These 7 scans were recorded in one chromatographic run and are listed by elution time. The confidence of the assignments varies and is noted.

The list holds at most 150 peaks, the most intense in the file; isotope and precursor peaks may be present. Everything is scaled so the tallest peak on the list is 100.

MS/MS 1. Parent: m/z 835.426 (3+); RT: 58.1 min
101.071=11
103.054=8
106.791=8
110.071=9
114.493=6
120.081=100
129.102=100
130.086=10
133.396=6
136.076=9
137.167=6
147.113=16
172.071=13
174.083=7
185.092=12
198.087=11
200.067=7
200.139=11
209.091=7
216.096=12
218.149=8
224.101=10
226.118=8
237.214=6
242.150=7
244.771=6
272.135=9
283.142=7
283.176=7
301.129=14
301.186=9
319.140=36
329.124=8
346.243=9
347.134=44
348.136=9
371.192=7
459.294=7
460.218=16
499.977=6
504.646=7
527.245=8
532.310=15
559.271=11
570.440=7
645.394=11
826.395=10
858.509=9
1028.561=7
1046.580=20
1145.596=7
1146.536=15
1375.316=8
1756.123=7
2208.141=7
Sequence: (fo)-NGFIQSLKDDPSQSTNVLGEAKK
Posterior probability: 0.30
Other contenders: none
Annotated peaks: 101.071 [Imm-Q]; 120.081 [Imm-F]; 129.102 [y1-H2O]; 130.086 [y1-NH3]; 147.113 [y1]; 172.071 [a2]; 185.092 [internal-PS]; 198.087 [internal-QS-H2O]; 200.067 [b2]; 200.139 [internal-AK]; 216.096 [internal-QS]; 242.150 [internal-IQ]; 319.140 [a3]; 329.124 [b3-H2O]; 346.243 [y3]; 347.134 [b3]; 348.136 [b3 M+1]; 371.192 [internal-LGEA]; 460.218 [b4]; 532.310 [y5]; 645.394 [y6]; 858.509 [y8]; 1028.561 [y10-H2O]; 1046.580 [y10]; 1146.536 [b10]

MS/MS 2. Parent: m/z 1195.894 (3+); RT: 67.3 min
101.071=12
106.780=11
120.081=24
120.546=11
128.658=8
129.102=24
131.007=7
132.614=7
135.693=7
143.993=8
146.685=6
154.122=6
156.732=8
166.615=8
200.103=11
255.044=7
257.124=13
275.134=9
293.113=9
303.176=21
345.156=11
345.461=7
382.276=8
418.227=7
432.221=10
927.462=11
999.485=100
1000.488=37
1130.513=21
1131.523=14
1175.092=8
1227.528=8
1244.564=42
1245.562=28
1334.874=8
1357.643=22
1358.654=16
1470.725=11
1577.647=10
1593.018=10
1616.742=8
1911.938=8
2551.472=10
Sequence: ADAQQ(deam)NKFNKDQQSAFYEILNMPNLNEEQR isolated at M+1
Posterior probability: 0.20
Other contenders: ADAQ(deam)QNKFNKDQQSAFYEILNMPNLNEEQR isolated at M+1 0.15
Annotated peaks under the best match: 101.071 [Imm-Q]; 120.081 [Imm-F]; 200.103 [internal-AQ]; 257.124 [internal-QQ]; 293.113 [internal-YE]; 303.176 [y2]; 432.221 [y3]; 999.485 [y8]; 1000.488 [y8 M+1]; 1130.513 [y9]; 1131.523 [y9 M+1]; 1227.528 [y10-NH3]; 1244.564 [y10]; 1245.562 [y10 M+1]; 1357.643 [y11]; 1358.654 [y11 M+1]; 1470.725 [y12]

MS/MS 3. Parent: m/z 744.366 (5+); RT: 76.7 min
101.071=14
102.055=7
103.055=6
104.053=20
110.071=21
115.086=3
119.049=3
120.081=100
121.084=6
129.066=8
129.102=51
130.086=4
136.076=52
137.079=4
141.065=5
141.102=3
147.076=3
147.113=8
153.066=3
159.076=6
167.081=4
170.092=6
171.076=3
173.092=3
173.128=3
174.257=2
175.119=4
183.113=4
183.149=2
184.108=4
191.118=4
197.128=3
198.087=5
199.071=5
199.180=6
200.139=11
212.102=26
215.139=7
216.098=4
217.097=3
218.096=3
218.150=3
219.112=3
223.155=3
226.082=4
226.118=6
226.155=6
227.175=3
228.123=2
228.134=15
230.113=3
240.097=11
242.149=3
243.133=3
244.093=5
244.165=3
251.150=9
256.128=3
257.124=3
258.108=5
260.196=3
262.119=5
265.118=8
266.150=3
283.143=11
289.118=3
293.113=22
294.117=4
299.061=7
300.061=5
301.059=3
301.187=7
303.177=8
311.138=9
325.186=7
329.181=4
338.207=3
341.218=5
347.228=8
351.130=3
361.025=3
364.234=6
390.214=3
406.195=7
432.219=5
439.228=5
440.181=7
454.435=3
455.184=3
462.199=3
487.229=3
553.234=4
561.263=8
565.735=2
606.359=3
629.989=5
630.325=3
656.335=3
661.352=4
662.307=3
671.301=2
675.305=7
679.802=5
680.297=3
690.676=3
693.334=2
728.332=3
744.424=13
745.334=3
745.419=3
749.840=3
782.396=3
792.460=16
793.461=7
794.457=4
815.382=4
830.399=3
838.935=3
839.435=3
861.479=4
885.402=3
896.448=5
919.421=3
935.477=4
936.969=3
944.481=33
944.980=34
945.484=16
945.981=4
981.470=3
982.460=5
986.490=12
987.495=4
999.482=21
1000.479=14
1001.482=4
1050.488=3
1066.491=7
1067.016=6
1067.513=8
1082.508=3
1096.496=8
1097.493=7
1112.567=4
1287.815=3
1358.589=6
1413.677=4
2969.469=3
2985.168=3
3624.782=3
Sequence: FNKDQQSAFYEILNMPNLN(deam)EEQRNGFIQSLK isolated at M+1
Posterior probability: 0.75
Other contenders: FNKDQQSAFYEILN(deam)MPNLNEEQRN(deam)GFIQSLK 0.15
Annotated peaks under the best match: 101.071 [Imm-Q]; 102.055 [Imm-E]; 104.053 [Imm-M]; 120.081 [Imm-F]; 121.084 [Imm-F M+1]; 129.102 [y1-H2O]; 130.086 [y1-NH3]; 136.076 [Imm-Y]; 137.079 [Imm-Y M+1]; 147.113 [y1]; 260.196 [y2]; 262.119 [b2]; 325.186 [internal-PNL]; 329.181 [internal-IQS]; 341.218 [internal-ILN]; 347.228 [y3]; 390.214 [b3]; 406.195 [internal-YEI]; 440.181 [internal-FYE]; 487.229 [b4-H2O]; 629.989 [y16+++]; 630.325 [y16+++ M+1]; 679.802 [b11++]; 680.297 [b11++ M+1]; 782.396 [y13++]; 792.460 [y7]; 793.461 [y7 M+1]; 794.457 [y7 M+2]; 838.935 [y14++]; 839.435 [y14++ M+1]; 919.421 [b8]; 935.477 [y16-H2O++]; 944.481 [y16++]; 944.980 [y16++ M+1]; 945.484 [y16++ M+2]; 945.981 [y16++ M+3]; 1066.491 [b9]; 1067.016 [y18++]; 1067.513 [y18++ M+1]; 1358.589 [b11]

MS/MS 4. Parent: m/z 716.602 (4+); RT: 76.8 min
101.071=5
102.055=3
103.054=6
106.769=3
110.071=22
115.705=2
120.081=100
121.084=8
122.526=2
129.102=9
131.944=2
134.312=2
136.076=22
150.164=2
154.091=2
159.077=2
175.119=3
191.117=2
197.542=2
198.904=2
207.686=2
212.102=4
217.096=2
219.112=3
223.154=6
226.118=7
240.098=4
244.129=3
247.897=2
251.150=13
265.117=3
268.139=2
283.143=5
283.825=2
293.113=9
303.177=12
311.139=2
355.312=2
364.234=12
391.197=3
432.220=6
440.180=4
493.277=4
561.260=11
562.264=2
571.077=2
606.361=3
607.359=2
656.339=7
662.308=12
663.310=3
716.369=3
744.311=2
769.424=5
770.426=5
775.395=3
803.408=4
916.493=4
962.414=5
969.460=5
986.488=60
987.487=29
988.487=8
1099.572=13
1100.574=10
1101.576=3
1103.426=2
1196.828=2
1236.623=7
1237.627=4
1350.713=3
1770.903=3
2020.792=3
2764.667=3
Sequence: FN(deam)KEQQN(deam)AFYEILHLPNLTEEQR
Posterior probability: 0.50
Other contenders: FN(deam)KEQQ(deam)NAFYEILHLPNLTEEQR 0.20; FN(deam)KEQ(deam)QNAFYEILHLPNLTEEQR 0.20
Annotated peaks under the best match: 101.071 [Imm-Q]; 102.055 [Imm-E]; 110.071 [Imm-H]; 120.081 [Imm-F]; 121.084 [Imm-F M+1]; 136.076 [Imm-Y]; 175.119 [y1]; 191.117 [internal-AF-CO]; 212.102 [internal-PN]; 219.112 [internal-AF]; 223.154 [internal-LH-CO]; 244.129 [internal-N(deam)K]; 251.150 [internal-LH]; 265.117 [internal-YE-CO]; 283.143 [internal-FY-CO]; 293.113 [internal-YE]; 303.177 [y2]; 311.139 [internal-FY]; 364.234 [internal-ILH]; 391.197 [b3]; 432.220 [y3]; 440.180 [internal-FYE]; 493.277 [internal-EILH]; 561.260 [y4]; 562.264 [y4 M+1]; 662.308 [y5]; 663.310 [y5 M+1]; 775.395 [y6]; 962.414 [b8]; 969.460 [y8-NH3]; 986.488 [y8]; 987.487 [y8 M+1]; 988.487 [y8 M+2]; 1099.572 [y9]; 1100.574 [y9 M+1]; 1101.576 [y9 M+2]; 1236.623 [y10]; 1237.627 [y10 M+1]

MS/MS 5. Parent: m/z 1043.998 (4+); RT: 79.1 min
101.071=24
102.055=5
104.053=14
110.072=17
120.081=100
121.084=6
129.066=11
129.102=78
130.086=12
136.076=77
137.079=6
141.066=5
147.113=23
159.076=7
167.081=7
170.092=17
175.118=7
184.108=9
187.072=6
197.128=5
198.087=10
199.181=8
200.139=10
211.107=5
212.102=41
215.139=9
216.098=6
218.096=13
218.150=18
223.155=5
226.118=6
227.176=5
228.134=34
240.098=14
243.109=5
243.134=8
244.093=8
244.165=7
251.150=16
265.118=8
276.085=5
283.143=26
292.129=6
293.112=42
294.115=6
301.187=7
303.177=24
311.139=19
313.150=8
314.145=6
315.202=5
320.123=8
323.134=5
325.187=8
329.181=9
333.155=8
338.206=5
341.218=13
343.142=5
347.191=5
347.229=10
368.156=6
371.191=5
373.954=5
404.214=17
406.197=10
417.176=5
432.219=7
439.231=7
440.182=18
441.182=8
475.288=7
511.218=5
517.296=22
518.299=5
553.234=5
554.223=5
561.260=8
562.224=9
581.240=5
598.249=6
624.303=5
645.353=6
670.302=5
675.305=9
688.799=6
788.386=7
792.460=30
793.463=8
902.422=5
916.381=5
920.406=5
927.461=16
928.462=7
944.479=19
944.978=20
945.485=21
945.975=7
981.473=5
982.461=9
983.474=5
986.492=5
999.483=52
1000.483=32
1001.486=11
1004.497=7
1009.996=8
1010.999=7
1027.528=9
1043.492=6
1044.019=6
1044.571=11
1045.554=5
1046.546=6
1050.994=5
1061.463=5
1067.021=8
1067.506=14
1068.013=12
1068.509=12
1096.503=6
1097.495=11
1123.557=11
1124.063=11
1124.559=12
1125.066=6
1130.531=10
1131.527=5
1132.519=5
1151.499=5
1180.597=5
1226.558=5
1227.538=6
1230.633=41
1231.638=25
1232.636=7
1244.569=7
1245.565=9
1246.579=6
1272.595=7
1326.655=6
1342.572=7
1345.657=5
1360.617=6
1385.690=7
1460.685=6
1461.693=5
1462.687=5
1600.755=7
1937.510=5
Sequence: ADNNFNKEQQN(deam)AFYEILNMPNLNEEQRN(deam)GFIQSLK
Posterior probability: 0.35
Other contenders: ADNNFNKEQQNAFYEILN(deam)MPNLNEEQRN(deam)GFIQSLK 0.25; ADNNFNKEQQ(deam)NAFYEILNMPNLNEEQRN(deam)GFIQSLK 0.10
Annotated peaks under the best match: 101.071 [Imm-Q]; 102.055 [Imm-E]; 104.053 [Imm-M]; 120.081 [Imm-F]; 121.084 [Imm-F M+1]; 129.102 [y1-H2O]; 130.086 [y1-NH3]; 136.076 [Imm-Y]; 137.079 [Imm-Y M+1]; 147.113 [y1]; 159.076 [a2]; 187.072 [b2]; 320.123 [internal-N(deam)GF]; 325.187 [internal-PNL]; 329.181 [internal-IQS]; 341.218 [internal-ILN]; 343.142 [internal-NMP]; 347.229 [y3]; 406.197 [internal-YEI]; 439.231 [internal-PNLN]; 440.182 [internal-FYE]; 441.182 [internal-FYE M+1]; 475.288 [y4]; 511.218 [internal-AFYE]; 562.224 [b5]; 792.460 [y7]; 793.463 [y7 M+1]; 916.381 [b8-NH3]; 944.479 [y16++]; 944.978 [y16++ M+1]; 945.485 [y16++ M+2]; 1009.996 [y17++]; 1061.463 [b9]; 1067.021 [y18++]; 1123.557 [y19++]; 1124.063 [y19++ M+1]; 1124.559 [y19++ M+2]; 1125.066 [y19++ M+3]

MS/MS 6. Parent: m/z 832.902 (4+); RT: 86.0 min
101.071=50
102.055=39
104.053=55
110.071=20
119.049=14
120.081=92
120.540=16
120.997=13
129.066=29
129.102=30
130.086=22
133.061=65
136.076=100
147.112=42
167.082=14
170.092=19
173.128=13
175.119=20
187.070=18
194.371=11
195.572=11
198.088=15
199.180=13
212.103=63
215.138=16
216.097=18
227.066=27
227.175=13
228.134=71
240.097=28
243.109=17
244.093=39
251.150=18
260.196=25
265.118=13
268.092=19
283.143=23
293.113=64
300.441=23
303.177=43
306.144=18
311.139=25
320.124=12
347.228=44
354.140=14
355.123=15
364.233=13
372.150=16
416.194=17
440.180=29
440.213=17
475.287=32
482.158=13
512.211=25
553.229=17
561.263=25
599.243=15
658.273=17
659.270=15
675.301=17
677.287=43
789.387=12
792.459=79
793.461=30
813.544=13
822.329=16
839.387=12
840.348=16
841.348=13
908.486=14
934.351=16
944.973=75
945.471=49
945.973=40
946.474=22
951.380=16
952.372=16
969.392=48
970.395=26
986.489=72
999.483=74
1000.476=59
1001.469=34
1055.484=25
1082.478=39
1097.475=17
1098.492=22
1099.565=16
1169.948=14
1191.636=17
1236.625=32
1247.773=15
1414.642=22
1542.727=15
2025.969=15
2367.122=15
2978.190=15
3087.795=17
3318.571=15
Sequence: DQQSAFYEILNMPN(deam)LNEEQRN(deam)GFIQSLK
Posterior probability: 0.40
Other contenders: DQQSAFYEILNMPNLN(deam)EEQRN(deam)GFIQSLK 0.35
Annotated peaks under the best match: 101.071 [Imm-Q]; 102.055 [Imm-E]; 104.053 [Imm-M]; 120.081 [Imm-F]; 129.102 [y1-H2O]; 130.086 [y1-NH3]; 136.076 [Imm-Y]; 147.112 [y1]; 199.180 [internal-IL-CO]; 216.097 [a2]; 227.066 [b2-NH3]; 227.175 [internal-IL]; 228.134 [internal-LN]; 244.093 [b2]; 260.196 [y2]; 265.118 [internal-YE-CO]; 283.143 [internal-FY-CO]; 293.113 [internal-YE]; 306.144 [internal-SAF]; 311.139 [internal-FY]; 320.124 [internal-N(deam)GF]; 347.228 [y3]; 354.140 [b3-H2O]; 355.123 [b3-NH3]; 372.150 [b3]; 440.180 [internal-FYE]; 440.213 [internal-PN(deam)LN]; 475.287 [y4]; 512.211 [b5-H2O]; 677.287 [b6]; 792.459 [y7]; 793.461 [y7 M+1]; 840.348 [b7]; 841.348 [b7 M+1]; 944.973 [y16++]; 945.471 [y16++ M+1]; 945.973 [y16++ M+2]; 946.474 [y16++ M+3]; 951.380 [b8-H2O]; 952.372 [b8-NH3]; 969.392 [b8]; 970.395 [b8 M+1]; 986.489 [y25+++]; 1082.478 [b9]; 1191.636 [y10]

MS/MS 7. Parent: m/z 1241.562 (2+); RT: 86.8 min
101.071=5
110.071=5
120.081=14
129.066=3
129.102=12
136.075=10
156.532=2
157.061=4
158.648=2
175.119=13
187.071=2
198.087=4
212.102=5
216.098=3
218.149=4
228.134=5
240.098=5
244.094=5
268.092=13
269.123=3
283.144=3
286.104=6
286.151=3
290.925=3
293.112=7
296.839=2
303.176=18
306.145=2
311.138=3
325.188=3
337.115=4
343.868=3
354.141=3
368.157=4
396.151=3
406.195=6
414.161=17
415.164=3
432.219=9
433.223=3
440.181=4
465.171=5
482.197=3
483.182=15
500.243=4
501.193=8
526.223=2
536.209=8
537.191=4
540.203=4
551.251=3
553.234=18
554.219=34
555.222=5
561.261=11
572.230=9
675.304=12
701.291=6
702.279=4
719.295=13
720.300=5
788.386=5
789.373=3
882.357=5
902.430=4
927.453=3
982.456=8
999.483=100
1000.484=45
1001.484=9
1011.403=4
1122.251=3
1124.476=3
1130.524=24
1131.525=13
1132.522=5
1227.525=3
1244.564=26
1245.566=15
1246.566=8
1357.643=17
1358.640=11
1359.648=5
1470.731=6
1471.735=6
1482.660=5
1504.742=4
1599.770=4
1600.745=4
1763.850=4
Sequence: EQ(deam)QNAFYEILNMPNLNEEQR isolated at M+1
Posterior probability: 0.90
Other contenders: none
Annotated peaks: 101.071 [Imm-Q]; 120.081 [Imm-F]; 136.075 [Imm-Y]; 175.119 [y1]; 212.102 [internal-PN]; 216.098 [internal-NE-CO]; 228.134 [internal-LN]; 244.094 [internal-NE]; 283.144 [internal-FY-CO]; 286.151 [y2-NH3]; 293.112 [internal-YE]; 303.176 [y2]; 311.138 [internal-FY]; 325.188 [internal-PNL]; 406.195 [internal-YEI]; 432.219 [y3]; 433.223 [y3 M+1]; 440.181 [internal-FYE]; 483.182 [b4-H2O]; 501.193 [b4]; 554.219 [b5-H2O]; 555.222 [b5-H2O M+1]; 561.261 [y4]; 572.230 [b5]; 675.304 [y5]; 701.291 [b6-H2O]; 702.279 [b6-NH3]; 719.295 [b6]; 720.300 [b6 M+1]; 788.386 [y6]; 882.357 [b7]; 902.430 [y7]; 982.456 [y8-NH3]; 999.483 [y8]; 1000.484 [y8 M+1]; 1001.484 [y8 M+2]; 1011.403 [b8]; 1124.476 [b9]; 1130.524 [y9]; 1131.525 [y9 M+1]; 1132.522 [y9 M+2]; 1227.525 [y10-NH3]; 1244.564 [y10]; 1245.566 [y10 M+1]; 1246.566 [y10 M+2]; 1357.643 [y11]; 1358.640 [y11 M+1]; 1359.648 [y11 M+2]; 1470.731 [y12]; 1471.735 [y12 M+1]; 1482.660 [b12]; 1599.770 [y13]

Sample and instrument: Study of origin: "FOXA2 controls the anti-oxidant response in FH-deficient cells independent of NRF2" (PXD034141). Sampled organism(s): Mus musculus. Conditions of this sample: strain: Fh1-/- clone 1 cell line; material: cells; genotype: Fh1 knockout; treatment: normal IgG pull-down; time: 48 hours culture; extract: RIME immunoprecipitation, on-bead tryptic digest. The digestion used trypsin. How were the spectra acquired? On Q Exactive HF, using HCD.